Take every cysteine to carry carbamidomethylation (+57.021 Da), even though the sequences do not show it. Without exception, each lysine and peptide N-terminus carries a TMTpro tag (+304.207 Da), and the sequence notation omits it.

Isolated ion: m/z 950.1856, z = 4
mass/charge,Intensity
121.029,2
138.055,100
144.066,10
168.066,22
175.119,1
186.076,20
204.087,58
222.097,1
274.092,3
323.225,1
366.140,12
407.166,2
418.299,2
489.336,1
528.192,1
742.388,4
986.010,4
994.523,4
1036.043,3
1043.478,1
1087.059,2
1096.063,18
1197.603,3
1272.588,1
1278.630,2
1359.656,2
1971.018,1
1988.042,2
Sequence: LANLTQGEDQYYLR, glycosylated (about 1810 Da of glycan, composition uncertain)
Confidence in the match: 0.90
Observed mass: 3796.713 Da
Peak identities: HexNAc fragment oxonium = 138.055, HexNAc fragment oxonium = 144.066, HexNAc-2H2O oxonium = 168.066, y1 = 175.119, HexNAc-H2O oxonium = 186.076, HexNAc oxonium = 204.087, HexHexNAc oxonium = 366.140, b1 = 418.299, b2 = 489.336, Hex2HexNAc oxonium = 528.192, y5 = 742.388, Y0²⁺ = 994.523, y8 = 1043.478, Y1²⁺ = 1096.063, Y2²⁺ = 1197.603, y10 = 1272.588, Y3²⁺ = 1278.630, Y4²⁺ = 1359.656, Y0 = 1988.042

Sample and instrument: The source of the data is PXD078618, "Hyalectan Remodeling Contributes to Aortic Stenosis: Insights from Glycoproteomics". Sample origin: Homo sapiens. Guanidine HCl extracts of valve leaflets; reduction, alkylation, trypsin/LysC digestion, C18 cleanup, TMTpro 16plex labelling, HILIC-Z glycopeptide enrichment into 16 fractions; nanoLC C18 on Orbitrap Ascend with HCD-alt-EThcD. Conditions of this sample: material: aortic valve leaflet; extract: guanidine HCl extract, glycopeptide enriched (HILIC-Z); multiplexed groups: control valve, noncalcified and calcified regions of diseased valve, pooled reference. The proteins had been digested by trypsin. Acquisition: HCD on Orbitrap Ascend.